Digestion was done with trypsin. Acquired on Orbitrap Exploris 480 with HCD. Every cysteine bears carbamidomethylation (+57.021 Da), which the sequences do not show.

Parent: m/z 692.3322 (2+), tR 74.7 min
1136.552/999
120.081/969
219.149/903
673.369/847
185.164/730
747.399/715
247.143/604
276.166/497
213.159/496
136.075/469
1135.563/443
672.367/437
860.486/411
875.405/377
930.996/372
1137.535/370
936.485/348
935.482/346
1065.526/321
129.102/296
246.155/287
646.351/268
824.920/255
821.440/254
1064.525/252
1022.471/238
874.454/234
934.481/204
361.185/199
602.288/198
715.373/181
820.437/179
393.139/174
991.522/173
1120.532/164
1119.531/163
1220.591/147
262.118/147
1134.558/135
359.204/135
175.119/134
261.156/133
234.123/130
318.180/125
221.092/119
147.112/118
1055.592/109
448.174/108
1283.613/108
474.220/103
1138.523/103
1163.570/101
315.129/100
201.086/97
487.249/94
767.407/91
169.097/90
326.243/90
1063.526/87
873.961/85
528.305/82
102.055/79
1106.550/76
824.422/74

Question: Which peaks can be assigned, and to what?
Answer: 175.119 (y1 +R); 246.155 (y2 +A); 361.185 (y3 +D); 646.351 (y6 +SVV); 747.399 (y7 +T); 860.486 (y8 +L); 991.522 (y9 +M); 1106.550 (y10 +D); 1163.570 (y11 +G); 1220.591 (y12 +G); 221.092 (b2 +YG); 393.139 (b4 +GD); 602.288 (y12-NH3++); 136.075 (imm(Y))

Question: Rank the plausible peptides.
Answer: YGGDMLTSVVDAR (high, 99%)
Further peaks fit a co-eluting peptide: VFNFCIQDSPR (2+), giving 247.143 (b2); 359.204 (y3); 715.373 (y6); 875.405 (y7); 1022.471 (y8)